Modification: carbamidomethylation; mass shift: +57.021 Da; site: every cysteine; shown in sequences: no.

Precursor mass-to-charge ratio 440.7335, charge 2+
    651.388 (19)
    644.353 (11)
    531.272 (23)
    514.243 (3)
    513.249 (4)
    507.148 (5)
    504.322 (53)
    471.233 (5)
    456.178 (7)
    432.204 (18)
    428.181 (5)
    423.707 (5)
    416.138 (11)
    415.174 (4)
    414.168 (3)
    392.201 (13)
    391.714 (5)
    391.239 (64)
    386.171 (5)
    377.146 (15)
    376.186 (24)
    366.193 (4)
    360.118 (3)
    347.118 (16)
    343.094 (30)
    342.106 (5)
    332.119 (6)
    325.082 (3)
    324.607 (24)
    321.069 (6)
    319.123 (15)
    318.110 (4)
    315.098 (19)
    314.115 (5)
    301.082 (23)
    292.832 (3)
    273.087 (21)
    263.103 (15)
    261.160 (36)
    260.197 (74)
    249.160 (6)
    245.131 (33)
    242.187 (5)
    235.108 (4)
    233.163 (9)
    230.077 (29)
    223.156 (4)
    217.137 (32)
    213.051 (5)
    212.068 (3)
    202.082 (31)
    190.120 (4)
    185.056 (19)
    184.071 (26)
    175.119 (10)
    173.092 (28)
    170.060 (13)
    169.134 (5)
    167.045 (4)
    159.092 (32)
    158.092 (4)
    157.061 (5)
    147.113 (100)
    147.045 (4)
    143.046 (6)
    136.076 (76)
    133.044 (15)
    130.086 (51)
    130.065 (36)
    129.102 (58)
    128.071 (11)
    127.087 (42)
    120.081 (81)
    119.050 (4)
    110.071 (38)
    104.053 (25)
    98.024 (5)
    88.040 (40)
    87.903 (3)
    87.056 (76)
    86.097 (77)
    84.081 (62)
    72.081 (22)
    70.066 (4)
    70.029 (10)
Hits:
1) NDFLMIK [high, 98%]
PTMs: none
Elemental formula: C40H65N9O11S
Monoisotopic mass: 879.4524 Da
Mass error: +0.0 ppm
Backbone bonds with an ion: 5 of 6
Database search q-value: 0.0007
Source protein: Ribosomal protein L3 (DPMN_024036, A0A9D4LP06)
Observed mass: 879.452 Da
Identified fragments: 147.113 is y1+, 260.197 is y2+, 391.239 is y3+, 504.322 is y4+, 651.388 is y5+, 230.077 is b2+, 377.146 is b3+, 129.102 is y1-H2O+, 130.086 is y1-NH3+, 242.187 is y2-H2O+, 212.068 is b2-H2O+, 213.051 is b2-NH3+, 360.118 is b3-NH3+, 87.056 is a1+, 202.082 is a2+, 376.186 is int. DFL, 392.201 is int. FLM, 84.081 is Imm-K-NH3, 86.097 is Imm-L/I, 88.040 is Imm-D, 104.053 is Imm-M, 120.081 is Imm-F

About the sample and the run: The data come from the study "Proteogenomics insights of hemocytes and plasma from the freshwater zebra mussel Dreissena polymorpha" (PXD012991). Species: Dreissena polymorpha. The enzyme used for digestion was trypsin. The instrument was Q Exactive.